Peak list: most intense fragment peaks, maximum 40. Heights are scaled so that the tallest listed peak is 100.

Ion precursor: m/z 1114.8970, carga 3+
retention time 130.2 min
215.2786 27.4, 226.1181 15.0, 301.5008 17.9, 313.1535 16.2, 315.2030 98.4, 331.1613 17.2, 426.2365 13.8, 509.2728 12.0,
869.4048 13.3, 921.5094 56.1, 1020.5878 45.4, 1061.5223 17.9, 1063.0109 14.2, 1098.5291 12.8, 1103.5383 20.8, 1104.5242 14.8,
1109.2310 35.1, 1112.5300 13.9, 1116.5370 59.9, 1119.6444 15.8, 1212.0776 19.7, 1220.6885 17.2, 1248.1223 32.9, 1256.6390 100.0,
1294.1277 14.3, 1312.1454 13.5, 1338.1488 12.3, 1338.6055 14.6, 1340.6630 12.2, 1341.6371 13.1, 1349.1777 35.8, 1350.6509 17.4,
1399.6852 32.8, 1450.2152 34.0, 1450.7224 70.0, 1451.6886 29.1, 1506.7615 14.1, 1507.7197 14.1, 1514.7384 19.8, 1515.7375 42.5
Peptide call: GSVSLTTGQPVGHHTDSC[Carbamidomethyl]STLTVVHDLQLPAK [high]
Modified residues: carbamidomethylation on C18 | Theoretical neutral mass: 3341.6674 Da | Mass error: +0.5 ppm | Share of listed intensity explained: 67% | Observed mass: 3341.669 Da | Residues whose order the peaks leave open: G1-S4, G8-Q9, P10-H13, H14-L21, H25-L29, P30-K32
Assigned peaks:
| m/z | ion |
|---|---|
| 315.2030 | y_3 |
| 921.5094 | y_8 |
| 1020.5878 | y_9 |
| 1119.6444 | y_10 |
| 1220.6885 | y_11 |
| 1061.5223 | y_19^2 |
| 1256.6390 | y_23^2 |
| 1349.1777 | y_25^2 |
| 1399.6852 | y_26^2 |
| 1450.2152 | y_27^2 |
| 1506.7615 | y_28^2 |
| 331.1613 | b_4 |
| 1112.5300 | b_22^2 |
| 1514.7384 | b_29^2 |
| 1248.1223 | y_23-NH3^2 |
| 1312.1454 | y_24-NH3^2 |
| 226.1181 | b_3-H2O |
| 313.1535 | b_4-H2O |
| 426.2365 | b_5-H2O |
| 1340.6630 | b_14-H2O |
| 1341.6371 | b_14-NH3 |
| 1109.2310 | parent-NH3^3 |
| 1450.7224 | y_27^2 13C |

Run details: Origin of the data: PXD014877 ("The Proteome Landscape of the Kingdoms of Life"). Proteolytic enzyme: trypsin. Setup: Q Exactive, HCD.